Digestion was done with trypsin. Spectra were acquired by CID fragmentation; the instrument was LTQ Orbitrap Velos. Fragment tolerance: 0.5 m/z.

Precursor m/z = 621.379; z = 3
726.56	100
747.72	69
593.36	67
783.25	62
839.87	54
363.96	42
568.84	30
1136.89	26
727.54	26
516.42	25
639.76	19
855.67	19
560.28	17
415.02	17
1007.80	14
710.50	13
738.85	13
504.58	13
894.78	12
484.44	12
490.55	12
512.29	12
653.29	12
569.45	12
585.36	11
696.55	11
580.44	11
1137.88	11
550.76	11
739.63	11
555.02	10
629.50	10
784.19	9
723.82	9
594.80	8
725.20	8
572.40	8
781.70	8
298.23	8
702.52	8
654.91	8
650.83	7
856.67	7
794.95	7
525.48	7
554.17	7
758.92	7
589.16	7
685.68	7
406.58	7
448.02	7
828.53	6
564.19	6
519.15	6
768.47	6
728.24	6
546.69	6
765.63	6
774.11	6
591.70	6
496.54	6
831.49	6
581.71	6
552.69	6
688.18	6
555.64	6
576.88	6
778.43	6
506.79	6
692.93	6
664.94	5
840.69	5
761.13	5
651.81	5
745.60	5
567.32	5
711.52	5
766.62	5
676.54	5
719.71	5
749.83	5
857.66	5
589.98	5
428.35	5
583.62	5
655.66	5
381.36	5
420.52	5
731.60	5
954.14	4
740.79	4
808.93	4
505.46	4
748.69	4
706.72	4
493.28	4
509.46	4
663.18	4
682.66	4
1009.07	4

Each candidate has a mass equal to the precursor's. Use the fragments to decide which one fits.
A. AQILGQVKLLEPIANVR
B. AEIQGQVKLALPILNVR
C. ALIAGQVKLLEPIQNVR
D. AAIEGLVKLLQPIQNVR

C fits best. Match counts for b and y ions: 5 for A, 12 for B, 22 for C and 14 for D.

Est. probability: 99%
Fragment ions:
ion	m/z
b3	298.23
y6²⁺	363.96
b10²⁺	504.58
y4	516.42
y15³⁺ or b11-H2O²⁺	560.28
b11²⁺	568.84
y5	629.50
y6	726.56
y6+i	727.54
y13²⁺	747.72
b8	781.70
y14²⁺	783.25
y15²⁺	839.87
y7	855.67
y7+i	856.67
b9	894.78
b10	1007.80
b11	1136.89
b11+i	1137.88